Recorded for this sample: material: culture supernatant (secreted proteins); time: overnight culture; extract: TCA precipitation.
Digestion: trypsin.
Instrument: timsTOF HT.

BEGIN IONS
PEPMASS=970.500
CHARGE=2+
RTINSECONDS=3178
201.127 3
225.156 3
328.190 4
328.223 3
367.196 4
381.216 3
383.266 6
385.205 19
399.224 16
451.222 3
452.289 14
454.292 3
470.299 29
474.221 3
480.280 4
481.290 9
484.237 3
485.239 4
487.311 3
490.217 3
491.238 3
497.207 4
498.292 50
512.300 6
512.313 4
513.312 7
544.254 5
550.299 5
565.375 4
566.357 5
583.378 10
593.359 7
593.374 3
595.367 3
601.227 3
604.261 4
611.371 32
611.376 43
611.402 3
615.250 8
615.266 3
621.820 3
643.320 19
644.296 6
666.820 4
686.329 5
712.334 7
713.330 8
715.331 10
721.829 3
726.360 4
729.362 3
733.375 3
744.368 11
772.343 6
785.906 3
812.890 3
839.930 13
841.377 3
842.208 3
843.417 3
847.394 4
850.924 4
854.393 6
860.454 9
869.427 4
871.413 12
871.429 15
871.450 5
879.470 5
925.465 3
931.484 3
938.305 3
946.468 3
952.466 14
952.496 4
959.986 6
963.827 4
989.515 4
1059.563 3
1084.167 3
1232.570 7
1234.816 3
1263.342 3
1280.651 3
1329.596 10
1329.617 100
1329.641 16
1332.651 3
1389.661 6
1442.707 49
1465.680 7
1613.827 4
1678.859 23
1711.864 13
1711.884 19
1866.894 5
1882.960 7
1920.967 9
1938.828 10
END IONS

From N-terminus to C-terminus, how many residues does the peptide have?
Number of residues: 17.

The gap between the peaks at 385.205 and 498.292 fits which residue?
The residue matching the gap of 113.087 is leucine or isoleucine (L/I), residue mass 113.084.

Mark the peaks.
201.127 [a2], 328.190 [b3], 367.196 [b4-H2O], 383.266 [int VGII], 385.205 [b4], 470.299 [a5], 480.280 [b5-H2O], 484.237 [y4], 498.292 [b5], 583.378 [a6], 593.359 [b6-H2O], 604.261 [int PEDYV], 611.376 [b6], 726.360 [y6], 952.496 [b9], 1232.570 [y10], 1329.617 [y11], 1442.707 [y12], 1711.884 [y15]

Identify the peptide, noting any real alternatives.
{"EVVGIIPEDYVEISSYK": 0.99}

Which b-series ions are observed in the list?
b3, b4, b5, b6 and b9.